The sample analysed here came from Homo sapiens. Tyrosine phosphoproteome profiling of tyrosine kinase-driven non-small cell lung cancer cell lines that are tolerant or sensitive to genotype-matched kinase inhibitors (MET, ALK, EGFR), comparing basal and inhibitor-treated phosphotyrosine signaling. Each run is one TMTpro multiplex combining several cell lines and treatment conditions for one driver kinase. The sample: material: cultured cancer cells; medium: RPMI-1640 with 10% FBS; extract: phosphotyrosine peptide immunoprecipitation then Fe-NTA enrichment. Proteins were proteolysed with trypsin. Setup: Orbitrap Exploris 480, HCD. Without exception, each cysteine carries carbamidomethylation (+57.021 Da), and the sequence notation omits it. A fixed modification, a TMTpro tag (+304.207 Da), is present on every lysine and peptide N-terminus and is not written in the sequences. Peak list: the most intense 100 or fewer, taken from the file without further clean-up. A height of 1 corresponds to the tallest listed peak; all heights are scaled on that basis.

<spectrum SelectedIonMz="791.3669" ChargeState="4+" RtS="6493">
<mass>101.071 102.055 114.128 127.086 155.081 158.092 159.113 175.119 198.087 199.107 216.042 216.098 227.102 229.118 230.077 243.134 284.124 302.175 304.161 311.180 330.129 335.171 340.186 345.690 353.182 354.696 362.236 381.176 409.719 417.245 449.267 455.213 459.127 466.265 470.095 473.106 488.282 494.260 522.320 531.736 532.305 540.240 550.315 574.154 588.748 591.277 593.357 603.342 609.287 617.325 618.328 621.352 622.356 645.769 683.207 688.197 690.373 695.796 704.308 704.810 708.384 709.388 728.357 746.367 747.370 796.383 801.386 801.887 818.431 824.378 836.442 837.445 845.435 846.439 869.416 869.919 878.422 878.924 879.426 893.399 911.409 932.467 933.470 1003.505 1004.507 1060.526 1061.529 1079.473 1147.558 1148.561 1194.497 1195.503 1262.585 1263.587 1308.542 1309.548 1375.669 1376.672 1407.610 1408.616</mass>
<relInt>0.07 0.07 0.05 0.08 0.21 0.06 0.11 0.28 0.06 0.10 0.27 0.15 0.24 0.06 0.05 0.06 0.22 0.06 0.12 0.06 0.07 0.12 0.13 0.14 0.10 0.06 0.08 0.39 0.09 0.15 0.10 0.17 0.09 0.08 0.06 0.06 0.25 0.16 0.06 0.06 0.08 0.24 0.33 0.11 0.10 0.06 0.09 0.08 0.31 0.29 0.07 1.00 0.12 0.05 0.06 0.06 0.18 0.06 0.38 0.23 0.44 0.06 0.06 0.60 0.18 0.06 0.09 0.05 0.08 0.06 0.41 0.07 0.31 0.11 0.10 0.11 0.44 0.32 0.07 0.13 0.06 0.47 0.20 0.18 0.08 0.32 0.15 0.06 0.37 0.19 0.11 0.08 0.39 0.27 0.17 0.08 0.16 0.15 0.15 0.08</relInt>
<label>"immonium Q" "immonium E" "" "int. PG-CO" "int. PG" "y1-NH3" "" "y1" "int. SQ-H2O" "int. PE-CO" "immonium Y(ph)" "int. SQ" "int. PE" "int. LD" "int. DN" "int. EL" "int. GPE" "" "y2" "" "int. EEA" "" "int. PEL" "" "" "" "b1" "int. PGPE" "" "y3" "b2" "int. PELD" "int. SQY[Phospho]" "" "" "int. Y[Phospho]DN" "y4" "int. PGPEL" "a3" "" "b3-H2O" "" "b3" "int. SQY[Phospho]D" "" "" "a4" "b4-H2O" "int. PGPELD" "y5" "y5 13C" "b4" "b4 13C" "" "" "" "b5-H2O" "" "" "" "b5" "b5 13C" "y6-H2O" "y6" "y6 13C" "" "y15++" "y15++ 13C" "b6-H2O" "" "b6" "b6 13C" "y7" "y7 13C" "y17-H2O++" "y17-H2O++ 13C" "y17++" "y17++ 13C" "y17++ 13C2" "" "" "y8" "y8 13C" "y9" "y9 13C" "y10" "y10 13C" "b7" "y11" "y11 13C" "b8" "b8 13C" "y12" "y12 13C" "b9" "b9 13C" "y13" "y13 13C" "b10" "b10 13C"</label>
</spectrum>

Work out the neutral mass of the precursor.
3161.438 Da, the result of (m/z minus 1.00728) times 4.

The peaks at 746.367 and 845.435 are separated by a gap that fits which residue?
That is a gap of 99.068, so it matches valine (V) (residue mass 99.068).

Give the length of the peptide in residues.
Its length is 27 residues.

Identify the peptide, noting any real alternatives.
GSTASQY[Phospho]DNVPGPELDSGASVEEALER
Certainty: 0.99

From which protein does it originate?
USP6 N-terminal-like protein (USP6NL, Q92738), residues 545 to 571.

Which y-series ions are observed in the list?
y1, y2, y3, y4, y5, y6, y7, y8, y9, y10, y11, y12, y13, y15 and y17.